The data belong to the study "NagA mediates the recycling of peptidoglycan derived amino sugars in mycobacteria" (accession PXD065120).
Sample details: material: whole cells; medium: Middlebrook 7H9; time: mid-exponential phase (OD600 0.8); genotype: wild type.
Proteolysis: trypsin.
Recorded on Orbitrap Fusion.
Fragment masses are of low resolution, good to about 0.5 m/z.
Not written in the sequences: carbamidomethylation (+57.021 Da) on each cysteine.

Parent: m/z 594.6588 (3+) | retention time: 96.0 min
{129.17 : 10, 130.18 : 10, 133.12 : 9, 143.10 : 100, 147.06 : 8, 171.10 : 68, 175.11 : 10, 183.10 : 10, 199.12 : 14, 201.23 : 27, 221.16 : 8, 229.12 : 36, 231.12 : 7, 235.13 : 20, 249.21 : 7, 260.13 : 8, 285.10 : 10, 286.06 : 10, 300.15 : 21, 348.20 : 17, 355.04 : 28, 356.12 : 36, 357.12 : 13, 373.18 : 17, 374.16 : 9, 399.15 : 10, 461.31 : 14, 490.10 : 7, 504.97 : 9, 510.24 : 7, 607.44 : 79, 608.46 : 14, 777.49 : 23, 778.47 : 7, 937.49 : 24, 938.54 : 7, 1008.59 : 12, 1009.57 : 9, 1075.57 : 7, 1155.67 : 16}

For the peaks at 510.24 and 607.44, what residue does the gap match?
The spacing comes out at 97.20. That corresponds to proline (P), residue mass 97.05.

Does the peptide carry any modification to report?
No, nothing to report.

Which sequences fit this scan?
GLEVVEFACGIPHLLK
Est. probability: 99%

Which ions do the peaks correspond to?
y_1-H2O 129.17
y_1-NH3 130.18
a_2 143.10
y_1 147.06
b_2 171.10
y_2 260.13
b_3 300.15
y_3 373.18
b_4 399.15
y_9++ 504.97
y_4 510.24
y_5 607.44
y_5 13C 608.46
y_7 777.49
y_7 13C 778.47
y_8 937.49
y_8 13C 938.54
y_9 1008.59
y_9 13C 1009.57
y_10 1155.67

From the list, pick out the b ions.
b2, b3 and b4.

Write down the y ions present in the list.
y1, y2, y3, y4, y5, y7, y8, y9 and y10.

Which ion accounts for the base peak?
The peak at m/z 143.10 is assigned to a_2, which represents the first 2 residues (GL), charge 1+, minus CO.

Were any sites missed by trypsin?
None present.